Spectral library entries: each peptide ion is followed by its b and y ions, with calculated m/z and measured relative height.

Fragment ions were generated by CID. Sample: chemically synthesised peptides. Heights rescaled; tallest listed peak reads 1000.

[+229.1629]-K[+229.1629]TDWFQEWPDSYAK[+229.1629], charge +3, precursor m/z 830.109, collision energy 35
m/z:376.276; intensity:50; label:y1
m/z:402.255; intensity:200; label:b3++
m/z:447.313; intensity:70; label:y2
m/z:455.248; intensity:40; label:y6++
m/z:495.295; intensity:20; label:b4++
m/z:548.287; intensity:40; label:y7++
m/z:568.829; intensity:40; label:b5++
m/z:610.376; intensity:50; label:y3
m/z:632.858; intensity:100; label:b6++
m/z:688.476; intensity:10; label:b2
m/z:697.408; intensity:1000; label:y4
m/z:790.419; intensity:360; label:b8++
m/z:803.503; intensity:40; label:b3
m/z:812.435; intensity:60; label:y5
m/z:838.945; intensity:10; label:b9++
m/z:896.459; intensity:80; label:b10++
m/z:909.488; intensity:570; label:y6
m/z:939.975; intensity:30; label:b11++
m/z:989.582; intensity:10; label:b4
m/z:1021.507; intensity:30; label:b12++
m/z:1057.025; intensity:30; label:b13++
m/z:1095.567; intensity:80; label:y7
m/z:1136.651; intensity:20; label:b5
m/z:1224.610; intensity:30; label:y8
m/z:1264.709; intensity:10; label:b6
m/z:1393.752; intensity:40; label:b7
m/z:1579.831; intensity:30; label:b8
m/z:1685.816; intensity:30; label:y11

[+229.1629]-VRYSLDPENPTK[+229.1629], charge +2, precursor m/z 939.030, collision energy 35
m/z:376.276; intensity:30; label:y1
m/z:574.376; intensity:80; label:y3
m/z:688.419; intensity:90; label:y4
m/z:848.519; intensity:20; label:b5
m/z:914.514; intensity:920; label:y6
m/z:963.546; intensity:1000; label:b6
m/z:1029.541; intensity:10; label:y7
m/z:1189.641; intensity:40; label:b8
m/z:1303.684; intensity:30; label:b9

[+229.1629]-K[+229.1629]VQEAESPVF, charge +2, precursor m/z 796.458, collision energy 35
m/z:362.207; intensity:80; label:y3
m/z:449.239; intensity:40; label:y4
m/z:507.821; intensity:120; label:b5++
m/z:572.342; intensity:430; label:b6++
m/z:587.428; intensity:60; label:b1
m/z:615.858; intensity:670; label:b7++
m/z:649.319; intensity:60; label:y6
m/z:664.385; intensity:190; label:b8++
m/z:686.497; intensity:40; label:b2
m/z:713.919; intensity:1000; label:b9++
m/z:778.362; intensity:10; label:y7
m/z:814.555; intensity:40; label:b3
m/z:943.598; intensity:80; label:b4
m/z:1014.635; intensity:70; label:b5
m/z:1143.677; intensity:210; label:b6
m/z:1230.709; intensity:360; label:b7

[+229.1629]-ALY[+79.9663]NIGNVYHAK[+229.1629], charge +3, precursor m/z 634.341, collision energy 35
m/z:292.690; intensity:390; label:y3++
m/z:301.207; intensity:210; label:b1
m/z:374.221; intensity:290; label:y4++
m/z:376.276; intensity:870; label:y1
m/z:414.291; intensity:110; label:b2
m/z:423.755; intensity:120; label:y5++
m/z:447.313; intensity:1000; label:y2
m/z:480.777; intensity:150; label:y6++
m/z:509.288; intensity:300; label:y7++
m/z:565.830; intensity:130; label:y8++
m/z:584.372; intensity:950; label:y3
m/z:622.851; intensity:420; label:y9++
m/z:657.321; intensity:60; label:b3
m/z:727.855; intensity:590; label:b10++
m/z:744.366; intensity:50; label:y10++
m/z:747.435; intensity:530; label:y4
m/z:763.374; intensity:320; label:b11++
m/z:771.364; intensity:320; label:b4
m/z:800.908; intensity:60; label:y11++
m/z:846.503; intensity:100; label:y5
m/z:884.448; intensity:320; label:b5
m/z:941.469; intensity:150; label:b6
m/z:960.546; intensity:40; label:y6
m/z:1017.568; intensity:80; label:y7
m/z:1055.512; intensity:250; label:b7
m/z:1130.652; intensity:30; label:y8
m/z:1154.581; intensity:230; label:b8
m/z:1317.644; intensity:160; label:b9

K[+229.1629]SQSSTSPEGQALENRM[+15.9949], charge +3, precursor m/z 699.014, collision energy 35
m/z:322.154; intensity:59; label:y2
m/z:374.214; intensity:177; label:b5++
m/z:424.737; intensity:647; label:b6++
m/z:436.197; intensity:294; label:y3
m/z:445.297; intensity:59; label:b2
m/z:468.253; intensity:177; label:b7++
m/z:565.240; intensity:471; label:y4
m/z:573.356; intensity:118; label:b3
m/z:580.772; intensity:1000; label:y10++
m/z:609.812; intensity:59; label:b10++
m/z:624.288; intensity:353; label:y11++
m/z:660.388; intensity:177; label:b4
m/z:673.841; intensity:294; label:b11++
m/z:674.812; intensity:118; label:y12++
m/z:678.324; intensity:647; label:y5
m/z:709.360; intensity:118; label:b12++
m/z:747.420; intensity:177; label:b5
m/z:749.361; intensity:353; label:y6
m/z:765.902; intensity:529; label:b13++
m/z:830.423; intensity:588; label:b14++
m/z:848.468; intensity:177; label:b6
m/z:877.420; intensity:118; label:y7
m/z:887.444; intensity:177; label:b15++
m/z:934.441; intensity:235; label:y8
m/z:935.500; intensity:529; label:b7
m/z:965.495; intensity:471; label:b16++
m/z:1160.536; intensity:471; label:y10
m/z:1161.595; intensity:294; label:b9
m/z:1247.568; intensity:59; label:y11